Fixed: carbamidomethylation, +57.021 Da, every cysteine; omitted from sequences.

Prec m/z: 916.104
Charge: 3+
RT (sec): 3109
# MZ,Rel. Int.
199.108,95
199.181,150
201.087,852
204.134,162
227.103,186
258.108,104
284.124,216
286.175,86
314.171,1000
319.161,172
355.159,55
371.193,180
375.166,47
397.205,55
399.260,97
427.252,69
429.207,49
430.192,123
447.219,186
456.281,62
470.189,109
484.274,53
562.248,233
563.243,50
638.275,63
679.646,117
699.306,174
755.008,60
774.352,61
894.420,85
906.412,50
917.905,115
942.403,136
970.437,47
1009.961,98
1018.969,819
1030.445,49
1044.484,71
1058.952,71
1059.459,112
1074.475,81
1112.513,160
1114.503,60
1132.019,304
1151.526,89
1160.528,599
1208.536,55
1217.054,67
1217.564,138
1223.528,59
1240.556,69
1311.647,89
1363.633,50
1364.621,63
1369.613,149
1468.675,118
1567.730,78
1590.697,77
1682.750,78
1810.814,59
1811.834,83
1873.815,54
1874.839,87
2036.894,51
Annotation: b3 at 314.171 | b2 at 201.087 | y19^2+ at 1018.969 | y22^2+ at 1160.528 | y21^2+ at 1132.019 | y5 at 562.248 | internal GPE at 284.124 | internal PE at 227.103 | y4 at 447.219 | y6 at 699.306 | y3 at 319.161 | y2 at 204.134 | y10 at 1112.513 | y12 at 1369.613 | y23^2+ isotope at 1217.564 | y8 at 942.403 | y4-17 at 430.192 | y13 at 1468.675 | internal PEGAD at 470.189 | internal EQ at 258.108 | y19-18^2+ at 1009.961 | a4 at 399.260 | internal PE-28 at 199.108 | y22-18^2+ at 1151.526 | a3 at 286.175 | y20-18^2+ at 1074.475 | y14 at 1567.730 | y15 at 1682.750 | y11 at 1240.556 | b4 at 427.252 | y23^2+ at 1217.054 | a5 at 456.281 | y17 at 1810.814 | y11-17 at 1223.528 | internal IGPE at 397.205 | internal PEGA at 355.159 | y23-17^2+ at 1208.536 | b5 at 484.274 | y19 at 2036.894 | y4-18 at 429.207 | y18^2+ at 970.437
Assignment: AELIGPEPEGADVVEQGLGWHN(+0.98)QN(+0.98)GK
Confidence: 99%
Modifications: deamidation on N22 and deamidation on N24 | Formula: C119H180N32O43 | Calculated monoisotopic mass: 2745.2882 Da | Bonds covered: 19 of 25 | Protein: Catalase-peroxidase (katG, P73911) | Protein positions: 301-326 | Precursor neutral mass: 2745.290 Da | Residues whose order the peaks leave open: A1-E2, P6-E7, G10-A11, G17-L18, G19-W20, G25-K26

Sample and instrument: The sample material stems from Synechocystis sp. PCC 6803 substr. GT-I. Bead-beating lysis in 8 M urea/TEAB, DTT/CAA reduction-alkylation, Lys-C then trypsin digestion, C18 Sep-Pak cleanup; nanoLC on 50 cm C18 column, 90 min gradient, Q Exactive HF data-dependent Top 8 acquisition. Conditions of this sample: strain: PCC 6803 substrain GT-I; material: cells; medium: BG-11; setting: turbidostat photobioreactor, artificial day-night light regime, 7% CO2. Proteolysis was carried out with trypsin. Peptides were fragmented with HCD and the spectra were recorded on Q Exactive HF.